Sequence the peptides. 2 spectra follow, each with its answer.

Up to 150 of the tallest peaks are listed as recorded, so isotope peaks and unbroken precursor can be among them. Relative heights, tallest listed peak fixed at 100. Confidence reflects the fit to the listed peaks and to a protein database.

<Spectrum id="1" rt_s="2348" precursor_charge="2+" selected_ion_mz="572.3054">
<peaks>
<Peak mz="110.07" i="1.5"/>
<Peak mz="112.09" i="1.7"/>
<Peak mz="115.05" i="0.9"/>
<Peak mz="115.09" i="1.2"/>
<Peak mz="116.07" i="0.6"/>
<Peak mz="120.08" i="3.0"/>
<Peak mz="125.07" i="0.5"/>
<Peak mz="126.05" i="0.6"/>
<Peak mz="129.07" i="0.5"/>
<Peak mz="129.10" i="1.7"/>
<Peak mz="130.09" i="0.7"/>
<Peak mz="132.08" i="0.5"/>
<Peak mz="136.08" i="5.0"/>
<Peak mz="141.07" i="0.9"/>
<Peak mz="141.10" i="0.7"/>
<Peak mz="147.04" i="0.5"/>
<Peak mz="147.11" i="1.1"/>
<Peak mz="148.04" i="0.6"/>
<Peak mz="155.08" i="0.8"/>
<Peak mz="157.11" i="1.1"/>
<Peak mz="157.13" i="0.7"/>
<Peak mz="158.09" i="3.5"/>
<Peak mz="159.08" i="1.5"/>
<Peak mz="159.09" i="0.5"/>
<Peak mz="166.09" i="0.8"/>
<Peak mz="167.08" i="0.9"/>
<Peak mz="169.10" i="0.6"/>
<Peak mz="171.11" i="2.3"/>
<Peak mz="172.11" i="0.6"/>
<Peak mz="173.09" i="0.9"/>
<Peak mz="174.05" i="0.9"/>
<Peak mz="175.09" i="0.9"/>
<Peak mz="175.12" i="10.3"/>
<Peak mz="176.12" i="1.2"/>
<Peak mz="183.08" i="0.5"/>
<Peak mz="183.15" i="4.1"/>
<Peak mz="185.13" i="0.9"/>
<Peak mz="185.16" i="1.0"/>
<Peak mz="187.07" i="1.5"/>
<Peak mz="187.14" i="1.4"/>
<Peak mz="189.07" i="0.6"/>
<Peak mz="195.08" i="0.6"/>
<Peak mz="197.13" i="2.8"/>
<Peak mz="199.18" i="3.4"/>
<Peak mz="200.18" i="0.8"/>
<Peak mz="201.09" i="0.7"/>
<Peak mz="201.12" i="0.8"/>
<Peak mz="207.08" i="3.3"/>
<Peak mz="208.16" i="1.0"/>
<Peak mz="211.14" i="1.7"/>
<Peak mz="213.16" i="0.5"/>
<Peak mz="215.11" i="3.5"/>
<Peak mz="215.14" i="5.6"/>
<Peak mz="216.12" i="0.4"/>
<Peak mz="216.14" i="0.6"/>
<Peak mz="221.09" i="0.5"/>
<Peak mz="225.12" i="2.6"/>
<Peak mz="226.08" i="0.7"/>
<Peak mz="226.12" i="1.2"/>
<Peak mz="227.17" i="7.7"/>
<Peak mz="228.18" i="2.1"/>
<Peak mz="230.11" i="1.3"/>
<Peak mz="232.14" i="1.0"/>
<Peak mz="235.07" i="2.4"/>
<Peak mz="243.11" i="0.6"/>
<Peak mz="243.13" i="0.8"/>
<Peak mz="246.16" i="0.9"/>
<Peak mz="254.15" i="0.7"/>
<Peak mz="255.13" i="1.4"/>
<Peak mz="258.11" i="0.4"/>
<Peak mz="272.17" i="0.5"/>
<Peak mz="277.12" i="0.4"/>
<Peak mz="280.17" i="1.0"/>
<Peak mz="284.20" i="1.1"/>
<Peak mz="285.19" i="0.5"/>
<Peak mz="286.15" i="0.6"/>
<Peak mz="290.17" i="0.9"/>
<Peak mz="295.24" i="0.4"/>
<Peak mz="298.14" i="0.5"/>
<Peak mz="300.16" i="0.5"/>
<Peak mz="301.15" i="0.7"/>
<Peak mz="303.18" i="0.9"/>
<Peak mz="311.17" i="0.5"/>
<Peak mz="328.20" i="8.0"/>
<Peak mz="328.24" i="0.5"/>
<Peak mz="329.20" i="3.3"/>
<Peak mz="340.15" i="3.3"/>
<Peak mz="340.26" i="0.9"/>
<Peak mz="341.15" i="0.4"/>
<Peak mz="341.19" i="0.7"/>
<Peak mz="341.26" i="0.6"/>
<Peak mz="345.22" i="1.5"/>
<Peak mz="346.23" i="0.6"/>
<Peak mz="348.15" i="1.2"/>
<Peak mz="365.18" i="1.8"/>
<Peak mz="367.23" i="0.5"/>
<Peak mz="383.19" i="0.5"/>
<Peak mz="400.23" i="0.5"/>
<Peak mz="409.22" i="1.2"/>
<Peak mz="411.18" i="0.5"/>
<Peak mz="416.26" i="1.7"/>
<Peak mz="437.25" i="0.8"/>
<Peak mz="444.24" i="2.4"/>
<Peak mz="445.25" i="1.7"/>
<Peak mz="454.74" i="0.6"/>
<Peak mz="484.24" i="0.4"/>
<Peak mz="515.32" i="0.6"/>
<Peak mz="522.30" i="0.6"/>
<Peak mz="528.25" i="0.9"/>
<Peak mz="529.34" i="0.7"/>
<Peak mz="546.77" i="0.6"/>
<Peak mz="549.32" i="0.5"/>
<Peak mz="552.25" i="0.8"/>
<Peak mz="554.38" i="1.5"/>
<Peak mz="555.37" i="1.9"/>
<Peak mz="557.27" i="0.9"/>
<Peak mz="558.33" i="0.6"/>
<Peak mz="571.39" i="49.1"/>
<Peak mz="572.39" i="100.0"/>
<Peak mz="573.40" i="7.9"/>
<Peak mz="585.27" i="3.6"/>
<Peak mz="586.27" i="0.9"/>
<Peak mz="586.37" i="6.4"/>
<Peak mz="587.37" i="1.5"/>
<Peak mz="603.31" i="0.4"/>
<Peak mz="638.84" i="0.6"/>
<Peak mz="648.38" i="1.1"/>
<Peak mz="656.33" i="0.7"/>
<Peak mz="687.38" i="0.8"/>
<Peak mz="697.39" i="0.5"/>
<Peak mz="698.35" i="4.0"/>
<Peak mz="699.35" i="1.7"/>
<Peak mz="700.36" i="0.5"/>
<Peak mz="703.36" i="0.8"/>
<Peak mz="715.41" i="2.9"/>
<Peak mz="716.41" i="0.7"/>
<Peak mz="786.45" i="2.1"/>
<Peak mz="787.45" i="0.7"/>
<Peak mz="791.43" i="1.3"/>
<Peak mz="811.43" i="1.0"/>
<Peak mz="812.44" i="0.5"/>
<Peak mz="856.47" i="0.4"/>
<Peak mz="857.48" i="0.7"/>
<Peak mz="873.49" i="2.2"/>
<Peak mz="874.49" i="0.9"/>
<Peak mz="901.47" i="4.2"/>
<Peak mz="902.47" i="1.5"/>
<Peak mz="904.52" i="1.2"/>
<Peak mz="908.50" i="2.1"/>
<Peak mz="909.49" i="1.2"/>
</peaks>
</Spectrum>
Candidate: ELDAEGLLQR
ID confidence: 99%
Alternatives: n/a
Precursor mass error: +2.7 ppm | Bond coverage: 8 of 9
Ion assignments:
  175.12 y1
  303.18 y2
  416.26 y3
  529.34 y4
  586.37 y5
  715.41 y6
  786.45 y7
  901.47 y8
  243.13 b2
  157.11 y1-H2O
  158.09 y1-NH3
  286.15 y2-NH3
  225.12 b2-H2O
  340.15 b3-H2O
  411.18 b4-H2O
  215.14 a2
  258.11 AEG internal
  284.20 GLL internal
  300.16 LDA internal
  112.09 immonium R-NH3
  176.12 y1 13C
  216.14 a2 13C
  341.15 b3-H2O 13C
  587.37 y5 13C
  716.41 y6 13C
  787.45 y7 13C
  902.47 y8 13C

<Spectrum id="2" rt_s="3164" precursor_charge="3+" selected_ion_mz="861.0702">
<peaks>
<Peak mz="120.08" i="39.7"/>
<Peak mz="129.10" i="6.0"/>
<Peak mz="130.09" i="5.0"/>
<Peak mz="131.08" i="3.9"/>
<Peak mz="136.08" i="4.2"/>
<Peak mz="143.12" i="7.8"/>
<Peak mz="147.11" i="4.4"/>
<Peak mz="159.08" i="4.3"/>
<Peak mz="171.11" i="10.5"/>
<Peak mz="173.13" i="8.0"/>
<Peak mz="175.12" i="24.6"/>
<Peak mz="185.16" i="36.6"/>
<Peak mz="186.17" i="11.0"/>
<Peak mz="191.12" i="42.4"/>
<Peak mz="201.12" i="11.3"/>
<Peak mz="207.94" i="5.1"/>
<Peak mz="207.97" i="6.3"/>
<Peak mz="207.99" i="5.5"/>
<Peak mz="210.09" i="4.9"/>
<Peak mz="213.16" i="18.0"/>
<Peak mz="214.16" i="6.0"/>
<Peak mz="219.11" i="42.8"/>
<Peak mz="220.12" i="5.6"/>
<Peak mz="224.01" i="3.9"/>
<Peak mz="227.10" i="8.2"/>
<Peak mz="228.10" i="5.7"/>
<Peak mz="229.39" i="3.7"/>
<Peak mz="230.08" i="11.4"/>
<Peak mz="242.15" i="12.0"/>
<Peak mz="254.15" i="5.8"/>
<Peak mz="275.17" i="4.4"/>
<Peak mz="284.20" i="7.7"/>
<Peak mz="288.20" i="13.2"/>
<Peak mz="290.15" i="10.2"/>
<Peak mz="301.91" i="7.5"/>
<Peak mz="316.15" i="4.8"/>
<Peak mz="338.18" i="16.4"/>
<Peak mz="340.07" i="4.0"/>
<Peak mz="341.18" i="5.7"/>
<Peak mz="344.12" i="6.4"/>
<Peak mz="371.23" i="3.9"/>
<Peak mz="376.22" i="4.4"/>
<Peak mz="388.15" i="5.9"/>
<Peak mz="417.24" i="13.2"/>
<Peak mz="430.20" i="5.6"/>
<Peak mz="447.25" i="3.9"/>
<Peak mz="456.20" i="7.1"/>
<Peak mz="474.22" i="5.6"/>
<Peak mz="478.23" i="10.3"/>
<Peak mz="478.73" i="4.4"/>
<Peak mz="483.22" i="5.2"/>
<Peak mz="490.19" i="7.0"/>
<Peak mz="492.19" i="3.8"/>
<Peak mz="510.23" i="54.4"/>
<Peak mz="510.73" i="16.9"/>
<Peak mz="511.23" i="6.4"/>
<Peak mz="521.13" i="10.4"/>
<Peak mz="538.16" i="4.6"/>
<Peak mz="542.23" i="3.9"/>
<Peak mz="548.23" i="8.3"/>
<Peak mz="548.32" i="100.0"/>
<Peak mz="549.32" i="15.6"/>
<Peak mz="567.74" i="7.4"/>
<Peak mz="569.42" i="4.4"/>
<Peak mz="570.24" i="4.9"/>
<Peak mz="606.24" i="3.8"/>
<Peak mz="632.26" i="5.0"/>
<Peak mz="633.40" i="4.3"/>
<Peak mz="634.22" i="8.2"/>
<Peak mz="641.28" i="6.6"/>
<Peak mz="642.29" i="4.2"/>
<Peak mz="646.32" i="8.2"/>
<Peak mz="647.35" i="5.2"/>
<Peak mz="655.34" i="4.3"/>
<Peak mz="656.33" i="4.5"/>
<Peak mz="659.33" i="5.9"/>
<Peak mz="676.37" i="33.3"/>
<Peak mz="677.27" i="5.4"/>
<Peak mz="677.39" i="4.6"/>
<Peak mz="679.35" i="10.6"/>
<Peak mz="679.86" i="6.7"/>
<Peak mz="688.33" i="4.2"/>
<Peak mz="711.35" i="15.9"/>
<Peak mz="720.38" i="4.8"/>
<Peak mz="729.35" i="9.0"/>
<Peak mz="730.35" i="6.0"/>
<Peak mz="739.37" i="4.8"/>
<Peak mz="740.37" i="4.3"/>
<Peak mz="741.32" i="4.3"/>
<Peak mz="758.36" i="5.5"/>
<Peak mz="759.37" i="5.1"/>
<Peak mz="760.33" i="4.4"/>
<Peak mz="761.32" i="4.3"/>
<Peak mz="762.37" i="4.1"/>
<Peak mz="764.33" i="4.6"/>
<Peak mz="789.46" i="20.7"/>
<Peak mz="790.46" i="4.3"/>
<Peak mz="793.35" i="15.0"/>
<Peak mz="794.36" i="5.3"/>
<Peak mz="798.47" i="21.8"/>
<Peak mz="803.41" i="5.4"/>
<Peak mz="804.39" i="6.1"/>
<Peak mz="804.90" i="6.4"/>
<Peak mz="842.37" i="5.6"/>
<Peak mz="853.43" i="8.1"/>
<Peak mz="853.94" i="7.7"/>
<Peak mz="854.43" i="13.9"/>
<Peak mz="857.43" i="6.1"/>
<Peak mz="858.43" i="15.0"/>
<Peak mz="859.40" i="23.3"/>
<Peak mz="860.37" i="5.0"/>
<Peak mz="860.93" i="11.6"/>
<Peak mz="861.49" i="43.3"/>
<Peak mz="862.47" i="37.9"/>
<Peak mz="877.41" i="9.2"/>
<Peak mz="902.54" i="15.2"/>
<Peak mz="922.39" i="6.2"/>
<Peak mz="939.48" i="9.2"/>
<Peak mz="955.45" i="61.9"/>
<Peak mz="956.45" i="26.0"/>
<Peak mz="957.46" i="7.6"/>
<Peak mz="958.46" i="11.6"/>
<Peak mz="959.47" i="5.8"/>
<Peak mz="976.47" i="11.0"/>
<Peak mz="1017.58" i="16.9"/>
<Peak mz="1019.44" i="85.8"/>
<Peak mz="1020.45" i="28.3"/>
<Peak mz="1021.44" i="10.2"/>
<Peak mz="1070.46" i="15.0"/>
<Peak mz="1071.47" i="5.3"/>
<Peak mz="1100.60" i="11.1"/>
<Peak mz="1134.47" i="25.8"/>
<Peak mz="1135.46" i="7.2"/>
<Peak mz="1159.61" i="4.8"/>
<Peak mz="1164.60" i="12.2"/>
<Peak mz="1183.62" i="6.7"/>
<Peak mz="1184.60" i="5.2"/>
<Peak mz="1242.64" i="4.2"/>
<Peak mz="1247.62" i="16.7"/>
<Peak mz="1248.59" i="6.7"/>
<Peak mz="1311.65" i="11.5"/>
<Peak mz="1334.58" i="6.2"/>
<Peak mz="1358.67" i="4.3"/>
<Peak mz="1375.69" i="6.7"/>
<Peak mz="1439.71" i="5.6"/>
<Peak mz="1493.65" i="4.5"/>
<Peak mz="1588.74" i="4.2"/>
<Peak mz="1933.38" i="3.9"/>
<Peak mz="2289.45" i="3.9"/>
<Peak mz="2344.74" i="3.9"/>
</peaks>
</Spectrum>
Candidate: AFASDNATVVIGTSLDPEM(ox)NDELR
ID confidence: 90%
Alternatives: n/a
Precursor mass error: -4.9 ppm | Bond coverage: 12 of 23
Ion assignments:
  175.12 y1
  288.20 y2
  417.24 y3
  793.35 y6
  922.39 y7
  1019.44 y8
  510.23 y8++
  1134.47 y9
  567.74 y9++
  1334.58 y11
  219.11 b2
  290.15 b3
  877.41 b9
  976.47 b10
  1247.62 b13
  729.35 y6-CH4SO
  955.45 y8-CH4SO
  478.23 y8-CH4SO++
  760.33 b8-H2O
  761.32 b8-NH3
  859.40 b9-H2O
  958.46 b10-H2O
  191.12 a2
  316.15 SLD internal
  371.23 ATVV internal
  388.15 ASDN internal
  120.08 immonium F
  220.12 b2 13C
  478.73 y8-CH4SO++ 13C
  510.73 y8++ 13C
  511.23 y8++ 13C2
  730.35 y6-CH4SO 13C
  794.36 y6 13C
  956.45 y8-CH4SO 13C
  957.46 y8-CH4SO 13C2
  959.47 b10-H2O 13C
  1020.45 y8 13C

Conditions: The proteins were cleaved with trypsin. Peptides were fragmented with HCD and the spectra were recorded on Q Exactive.